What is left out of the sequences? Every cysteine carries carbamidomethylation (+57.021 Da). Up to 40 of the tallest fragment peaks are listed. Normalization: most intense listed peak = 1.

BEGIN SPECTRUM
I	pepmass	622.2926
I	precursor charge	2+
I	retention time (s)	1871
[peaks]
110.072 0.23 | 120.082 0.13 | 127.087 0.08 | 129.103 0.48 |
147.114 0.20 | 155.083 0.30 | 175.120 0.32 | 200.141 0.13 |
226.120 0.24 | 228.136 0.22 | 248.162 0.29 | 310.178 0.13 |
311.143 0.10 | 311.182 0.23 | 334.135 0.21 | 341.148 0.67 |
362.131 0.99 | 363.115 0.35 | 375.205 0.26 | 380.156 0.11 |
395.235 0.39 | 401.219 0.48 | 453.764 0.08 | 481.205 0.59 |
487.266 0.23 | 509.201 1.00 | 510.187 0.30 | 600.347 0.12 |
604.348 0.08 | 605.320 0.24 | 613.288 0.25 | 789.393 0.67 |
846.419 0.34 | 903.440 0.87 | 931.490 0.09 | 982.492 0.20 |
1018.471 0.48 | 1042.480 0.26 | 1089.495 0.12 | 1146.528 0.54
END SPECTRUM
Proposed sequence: PGADGGPSGFPER (prob. 99%)
Mods: none; Chemical formula: C53H78N16O19; Calculated mass: 1242.5629 Da; Cleavages seen: 8 of 12; Taxon: Homo sapiens; Neutral mass: 1242.571 Da; Residues the ladder does not order: P7-F10, P11-E12
Fragment annotation:
903.440 → y9
789.393 → y7
341.148 → b4
1146.528 → y12
1018.471 → y10
401.219 → y3
846.419 → y8
175.120 → y1
155.083 → b2
613.288 → precursor-H2O++
226.120 → b3
120.082 → F immonium
1089.495 → y11
380.156 → b5-H2O
127.087 → a2

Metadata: The sample analysed here came from Homo sapiens. Peptide fragmentation: HCD.